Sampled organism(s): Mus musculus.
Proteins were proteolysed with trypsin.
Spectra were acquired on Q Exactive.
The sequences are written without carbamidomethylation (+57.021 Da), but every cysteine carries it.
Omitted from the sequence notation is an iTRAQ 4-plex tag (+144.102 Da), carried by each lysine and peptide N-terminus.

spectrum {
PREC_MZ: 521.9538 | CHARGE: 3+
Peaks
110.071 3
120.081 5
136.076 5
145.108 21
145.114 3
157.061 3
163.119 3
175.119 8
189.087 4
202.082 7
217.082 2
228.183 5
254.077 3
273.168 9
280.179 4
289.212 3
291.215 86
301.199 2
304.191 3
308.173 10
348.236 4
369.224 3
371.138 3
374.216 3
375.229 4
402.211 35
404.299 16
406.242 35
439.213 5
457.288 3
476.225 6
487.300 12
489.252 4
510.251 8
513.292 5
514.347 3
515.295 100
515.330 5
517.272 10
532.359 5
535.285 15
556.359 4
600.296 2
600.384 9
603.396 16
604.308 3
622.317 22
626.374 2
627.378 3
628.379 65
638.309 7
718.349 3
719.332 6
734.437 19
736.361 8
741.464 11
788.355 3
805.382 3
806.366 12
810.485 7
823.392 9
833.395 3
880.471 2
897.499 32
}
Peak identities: 145.108 tag ion, 189.087 SE-CO internal, 202.082 SN internal, 217.082 SE internal, 273.168 b1, 291.215 y1, 374.216 a2, 402.211 b2, 406.242 y2, 487.300 a3, 515.295 b3, 517.272 y3-H2O, 535.285 y3, 600.384 a4, 604.308 y4-H2O, 622.317 y4, 628.379 b4, 718.349 y5-H2O, 719.332 y5-NH3, 736.361 y5, 741.464 b5, 805.382 y6-H2O, 806.366 y6-NH3, 810.485 b6-H2O, 823.392 y6
Proposed peptide: QELILSNSEDK, 99%
PTMs: only the fixed ones
Intensity explained: 69%
Species: Mus musculus
Observed mass: 1562.840 Da
Order taken from the database: none